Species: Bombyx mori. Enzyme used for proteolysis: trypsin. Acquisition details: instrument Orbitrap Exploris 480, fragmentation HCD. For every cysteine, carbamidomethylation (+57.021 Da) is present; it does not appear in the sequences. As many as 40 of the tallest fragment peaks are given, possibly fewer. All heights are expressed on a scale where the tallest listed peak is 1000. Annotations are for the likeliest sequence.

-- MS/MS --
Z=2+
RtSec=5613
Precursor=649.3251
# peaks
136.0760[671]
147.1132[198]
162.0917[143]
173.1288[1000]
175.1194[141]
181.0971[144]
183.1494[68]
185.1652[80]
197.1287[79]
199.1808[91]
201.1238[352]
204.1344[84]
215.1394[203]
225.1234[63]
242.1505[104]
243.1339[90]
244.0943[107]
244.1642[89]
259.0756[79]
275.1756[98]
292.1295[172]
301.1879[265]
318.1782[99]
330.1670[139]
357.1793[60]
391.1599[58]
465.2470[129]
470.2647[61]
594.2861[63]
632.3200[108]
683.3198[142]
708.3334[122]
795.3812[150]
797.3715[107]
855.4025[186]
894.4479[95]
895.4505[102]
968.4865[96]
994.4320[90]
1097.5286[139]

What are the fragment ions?
y1 at 147.1132, a2 at 173.1288, b2 at 201.1238, internal-IE-28 at 215.1394, internal-IE-18 at 225.1234, internal-IE at 243.1339, internal-NE at 244.0943, y3 at 318.1782, b3 at 330.1670, internal-FNE at 391.1599, y4 at 465.2470, y5 at 594.2861, y6 at 708.3334, y7 at 855.4025, y8 at 968.4865, y9 at 1097.5286

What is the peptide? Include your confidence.
SIELFNEFGNK (high)

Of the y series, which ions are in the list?
y1, y3, y4, y5, y6, y7, y8 and y9.